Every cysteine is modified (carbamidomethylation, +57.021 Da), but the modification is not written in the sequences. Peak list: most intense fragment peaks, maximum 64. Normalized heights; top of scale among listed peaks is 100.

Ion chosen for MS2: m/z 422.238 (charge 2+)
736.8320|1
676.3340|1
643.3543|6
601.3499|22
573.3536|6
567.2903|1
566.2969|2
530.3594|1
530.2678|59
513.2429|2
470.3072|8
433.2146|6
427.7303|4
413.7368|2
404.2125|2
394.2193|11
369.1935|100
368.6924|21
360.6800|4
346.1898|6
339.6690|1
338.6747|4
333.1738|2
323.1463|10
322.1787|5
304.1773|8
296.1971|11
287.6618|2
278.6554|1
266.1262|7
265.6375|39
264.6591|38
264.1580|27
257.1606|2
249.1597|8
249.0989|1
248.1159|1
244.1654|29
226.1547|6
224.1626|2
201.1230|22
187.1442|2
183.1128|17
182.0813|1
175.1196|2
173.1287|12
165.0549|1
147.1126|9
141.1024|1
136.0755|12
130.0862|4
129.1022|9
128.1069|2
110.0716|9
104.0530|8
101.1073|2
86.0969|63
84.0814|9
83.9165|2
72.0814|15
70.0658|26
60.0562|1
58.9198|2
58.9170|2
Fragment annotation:
m/z 175.1196: y1 +R
m/z 433.2146: y4 +SGN
m/z 530.2678: y5 +P
m/z 265.6375: y5²⁺
m/z 643.3543: y6 +I
m/z 322.1787: y6²⁺
m/z 201.1230: b2 +VT
m/z 513.2429: y5-NH3
m/z 183.1128: b2-H2O
m/z 296.1971: b3-H2O
m/z 173.1287: a2
m/z 70.0658: imm P
m/z 72.0814: imm V
m/z 86.0969: imm L/I
Peptide matches:
- VTIPSGNR | probable
Modifications: none; Molecular formula: C35H62N12O12; Monoisotopic mass: 842.4610 Da; Explained intensity: 40%; Backbone bonds with an ion: 4 of 7; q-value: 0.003; Organism: Psylliodes chrysocephalus; Measured neutral mass: 842.461 Da; Order taken from the database: V1-T2, S5-N7

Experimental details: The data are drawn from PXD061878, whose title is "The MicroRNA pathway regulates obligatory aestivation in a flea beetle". The sample was obtained from Psylliodes chrysocephalus. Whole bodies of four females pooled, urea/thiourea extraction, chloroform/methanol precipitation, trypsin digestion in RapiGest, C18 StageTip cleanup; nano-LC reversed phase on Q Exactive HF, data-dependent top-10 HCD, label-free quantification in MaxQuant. Experimental condition: material: whole body, adult females (pool of 4). The proteins underwent trypsin digestion. Peptide fragmentation: HCD.